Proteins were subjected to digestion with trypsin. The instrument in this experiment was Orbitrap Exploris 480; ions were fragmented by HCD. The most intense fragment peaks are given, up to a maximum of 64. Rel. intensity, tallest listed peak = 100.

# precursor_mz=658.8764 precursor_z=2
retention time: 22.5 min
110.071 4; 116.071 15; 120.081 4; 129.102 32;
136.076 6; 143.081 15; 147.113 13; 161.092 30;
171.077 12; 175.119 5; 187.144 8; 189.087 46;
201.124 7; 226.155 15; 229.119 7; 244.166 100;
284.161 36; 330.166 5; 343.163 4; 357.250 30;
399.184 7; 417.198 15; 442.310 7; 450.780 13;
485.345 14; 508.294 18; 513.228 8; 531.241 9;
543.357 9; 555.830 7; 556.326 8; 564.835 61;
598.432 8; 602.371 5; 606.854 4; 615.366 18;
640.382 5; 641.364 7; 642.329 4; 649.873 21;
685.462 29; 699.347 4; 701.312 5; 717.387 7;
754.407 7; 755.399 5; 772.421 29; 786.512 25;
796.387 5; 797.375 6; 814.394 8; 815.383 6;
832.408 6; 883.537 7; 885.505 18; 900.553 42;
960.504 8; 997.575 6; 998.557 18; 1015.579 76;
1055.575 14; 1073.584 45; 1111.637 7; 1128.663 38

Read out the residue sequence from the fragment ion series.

The precursor sits at m/z 658.8764 with charge 2+, so the neutral mass is 1315.738 Da.

y ladder, starting at 19.018 for water plus a proton, read from the C-terminus:
y1 147.113: +128.095 = K
y2 244.166: +97.053 = P
y3 357.250: +113.084 = L/I
y4 485.345: +128.095 = K
y5 598.432: +113.087 = L/I
y6 685.462: +87.030 = S
y7 786.512: +101.050 = T
y8 900.553: +114.041 = N
y9 1015.579: +115.026 = D
y10 1128.663: +113.084 = L/I
Delta mass, final y ion to intact peptide (MH+): 188.08 = a gap that may be S + T (this step gives no order)

b series (read from the N-terminus; start 1.007, a proton):
b2 189.087: +188.080 = a gap that may be G + M, or S + T (this step gives no order)
b4 417.198: +228.111 = a gap that may be D + L/I, or E + V, or M + P (this step gives no order)
b5 531.241: +114.043 = N
b ion 832.408: +301.167 = a gap, not read here
b ion 960.504: +128.096 = K
b ion 1073.584: +113.080 = L/I
MH+ minus water minus the last b ion: 225.15 = a gap that may be K + P (this step gives no order)

Together the steps give {188.080}LDNTSLKLPK, with each open stretch written as its mass. L stands for leucine or isoleucine, which have the same mass.

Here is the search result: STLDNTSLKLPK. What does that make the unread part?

- ST: calculated 188.080, observed 188.080
Total: 1315.735 Da calculated, 1315.738 Da from the precursor.

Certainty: high
Fragment annotation: 129.10 [y1-H2O], 147.11 [y1], 161.09 [a2], 171.08 [b2-H2O], 189.09 [b2], 201.12 [SL internal], 226.16 [y2-H2O], 229.12 [LD internal], 244.17 [y2], 284.16 [b3-H2O], 330.17 [TLD internal], 343.16 [LDN internal], 357.25 [y3], 399.18 [b4-H2O], 417.20 [b4], 450.78 [y8++], 485.35 [y4], 508.29 [y9++], 513.23 [b5-H2O], 531.24 [b5], 555.83 [y10-H2O++], 556.33 [y10-NH3++], 564.84 [y10++], 598.43 [y5], 615.37 [y11++], 649.87 [precursor-H2O++], 685.46 [y6], 701.31 [b7-H2O], 786.51 [y7], 814.39 [b8-H2O], 815.38 [b8-NH3], 832.41 [b8], 900.55 [y8], 960.50 [b9], 997.58 [y9-H2O], 998.56 [y9-NH3], 1015.58 [y9], 1055.58 [b10-H2O], 1073.58 [b10], 1111.64 [y10-NH3], 1128.66 [y10]